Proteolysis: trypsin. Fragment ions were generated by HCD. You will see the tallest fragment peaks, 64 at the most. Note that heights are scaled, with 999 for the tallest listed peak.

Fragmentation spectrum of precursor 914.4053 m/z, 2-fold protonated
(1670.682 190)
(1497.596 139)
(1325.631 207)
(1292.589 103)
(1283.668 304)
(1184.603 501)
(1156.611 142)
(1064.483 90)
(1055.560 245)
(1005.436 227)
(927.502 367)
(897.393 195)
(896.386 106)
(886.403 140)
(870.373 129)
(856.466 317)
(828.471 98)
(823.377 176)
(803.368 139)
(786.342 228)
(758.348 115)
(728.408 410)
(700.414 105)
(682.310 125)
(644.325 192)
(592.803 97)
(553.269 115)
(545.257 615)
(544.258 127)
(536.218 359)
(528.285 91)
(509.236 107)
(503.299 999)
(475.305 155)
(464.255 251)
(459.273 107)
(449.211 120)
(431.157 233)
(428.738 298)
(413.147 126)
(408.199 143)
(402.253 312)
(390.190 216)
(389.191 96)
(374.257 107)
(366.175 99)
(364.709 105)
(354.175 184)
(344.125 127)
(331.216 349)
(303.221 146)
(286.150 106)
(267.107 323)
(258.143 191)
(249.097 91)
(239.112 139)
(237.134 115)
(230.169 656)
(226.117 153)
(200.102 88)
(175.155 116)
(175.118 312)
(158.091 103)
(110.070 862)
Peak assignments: [(158.09, "y1-NH3"), (175.12, "y1"), (230.17, "cleaved tag"), (303.22, "a1"), (331.22, "b1"), (536.22, "y5"), (823.38, "b6"), (1005.44, "y10"), (1064.48, "b9"), (1292.59, "b11"), (1497.60, "y15")]
Putative peptide: [+229.1629]-TSGC[+57.0215]STPSGIDC[+57.0215]GSGR [90%]
Monoisotopic mass: 1826.8090 Da | Mass error: -7.1 ppm | Intensity explained: 19% | Cleavages seen: 5 of 15 | Neutral mass: 1826.796 Da | Residues whose order the peaks leave open: S2-T6, P7-G9, I10-D11, C12-G15